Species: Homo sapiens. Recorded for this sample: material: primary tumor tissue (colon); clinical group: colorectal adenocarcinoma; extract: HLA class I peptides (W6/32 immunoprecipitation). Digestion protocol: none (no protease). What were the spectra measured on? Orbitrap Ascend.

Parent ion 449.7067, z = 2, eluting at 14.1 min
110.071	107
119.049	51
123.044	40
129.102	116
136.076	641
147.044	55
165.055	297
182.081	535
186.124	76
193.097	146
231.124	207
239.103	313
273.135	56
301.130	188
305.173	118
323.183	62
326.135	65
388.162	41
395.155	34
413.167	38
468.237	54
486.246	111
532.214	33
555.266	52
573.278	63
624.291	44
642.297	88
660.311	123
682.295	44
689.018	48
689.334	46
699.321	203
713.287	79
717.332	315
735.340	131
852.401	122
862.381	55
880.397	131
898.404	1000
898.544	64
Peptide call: GKHYSSGY
Confidence: firm
PTMs: none; Formula: C40H55N11O13; Calculated mass: 897.3981 Da; Precursor mass error: +0.9 ppm; Cleavages seen: 6 of 7; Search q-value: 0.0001; Protein match: Set1/Ash2 histone methyltransferase complex subunit ASH2 (ASH2L, Q9UBL3); Location: 473-480; Organism: Homo sapiens; Neutral mass: 897.399 Da; Residues the ladder does not order: G1-K2
Ion assignments:
110.071	107 <Imm-H>
119.049	51 <none>
123.044	40 <none>
129.102	116 <none>
136.076	641 <Imm-Y>
147.044	55 <none>
165.055	297 <none>
182.081	535 <y1>
186.124	76 <b2>
193.097	146 <none>
231.124	207 <none>
239.103	313 <y2>
273.135	56 <internal-HY-CO>
301.130	188 <internal-HY>
305.173	118 <b3-H2O>
323.183	62 <b3>
326.135	65 <y3>
388.162	41 <internal-HYS>
395.155	34 <y4-H2O>
413.167	38 <y4>
468.237	54 <b4-H2O>
486.246	111 <b4>
532.214	33 <none>
555.266	52 <b5-H2O>
573.278	63 <b5>
624.291	44 <none>
642.297	88 <b6-H2O>
660.311	123 <b6>
682.295	44 <none>
689.018	48 <none>
689.334	46 <a7>
699.321	203 <b7-H2O>
713.287	79 <y6>
717.332	315 <b7>
735.340	131 <none>
852.401	122 <none>
862.381	55 <none>
880.397	131 <none>
898.404	1000 <precursor>
898.544	64 <none>